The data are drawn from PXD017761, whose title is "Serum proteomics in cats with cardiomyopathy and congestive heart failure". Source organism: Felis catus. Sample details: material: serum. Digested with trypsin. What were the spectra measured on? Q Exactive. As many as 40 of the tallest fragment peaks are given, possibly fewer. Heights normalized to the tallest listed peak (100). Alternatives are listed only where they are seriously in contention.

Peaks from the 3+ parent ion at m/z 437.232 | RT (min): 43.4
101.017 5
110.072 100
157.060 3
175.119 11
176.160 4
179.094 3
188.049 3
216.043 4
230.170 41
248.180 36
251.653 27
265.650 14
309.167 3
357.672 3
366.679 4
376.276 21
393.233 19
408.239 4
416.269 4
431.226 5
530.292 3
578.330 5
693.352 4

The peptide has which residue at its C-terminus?
Lysine [K].

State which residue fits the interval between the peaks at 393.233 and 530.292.
The gap comes to 137.059. The residue that fits is histidine (H), residue mass 137.059.

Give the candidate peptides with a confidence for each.
[TMT6plex]-YHSDSDK[TMT6plex] (highly likely)

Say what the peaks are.
imm H: 110.072
intact tag: 230.170
y1: 376.276
b1: 393.233
b2^2: 265.650
y3: 578.330
p-H2O^3: 431.226
b4^2: 366.679
b3^2: 309.167
b2: 530.292
b4-H2O^2: 357.672